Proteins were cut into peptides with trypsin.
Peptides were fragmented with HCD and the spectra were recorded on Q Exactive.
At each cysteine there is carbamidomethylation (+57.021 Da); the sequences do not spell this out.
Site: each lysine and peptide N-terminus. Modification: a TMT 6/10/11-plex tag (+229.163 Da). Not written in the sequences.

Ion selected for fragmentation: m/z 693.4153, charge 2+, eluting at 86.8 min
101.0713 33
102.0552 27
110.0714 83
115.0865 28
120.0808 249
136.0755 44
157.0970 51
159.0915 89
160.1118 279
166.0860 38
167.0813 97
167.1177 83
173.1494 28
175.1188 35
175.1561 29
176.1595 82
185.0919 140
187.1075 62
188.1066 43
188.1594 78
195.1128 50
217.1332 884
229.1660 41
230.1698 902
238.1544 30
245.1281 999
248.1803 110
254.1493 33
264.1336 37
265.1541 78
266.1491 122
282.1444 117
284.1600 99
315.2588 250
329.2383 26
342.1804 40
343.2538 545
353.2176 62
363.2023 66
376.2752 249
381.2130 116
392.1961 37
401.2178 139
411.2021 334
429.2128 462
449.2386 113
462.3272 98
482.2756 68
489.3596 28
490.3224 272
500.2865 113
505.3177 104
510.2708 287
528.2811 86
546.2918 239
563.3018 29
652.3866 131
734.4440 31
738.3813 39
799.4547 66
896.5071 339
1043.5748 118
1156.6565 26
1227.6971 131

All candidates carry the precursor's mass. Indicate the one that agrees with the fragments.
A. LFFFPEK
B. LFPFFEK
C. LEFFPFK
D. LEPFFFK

Option B. Matching the b and y ions to the spectrum gives 6 for A, 9 for B, 3 for C and 3 for D.

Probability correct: 0.99
Fragment matches: y(1) 376.2752, y(2) 505.3177, y(3) 652.3866, y(4) 799.4547, y(5) 896.5071, y(6) 1043.5748, b(1) 343.2538, b(2) 490.3224, b(4) 734.4440, a(1) 315.2588, a(2) 462.3272, internal FPF 392.1961, imm E 102.0552, imm F 120.0808, cleaved tag 230.1698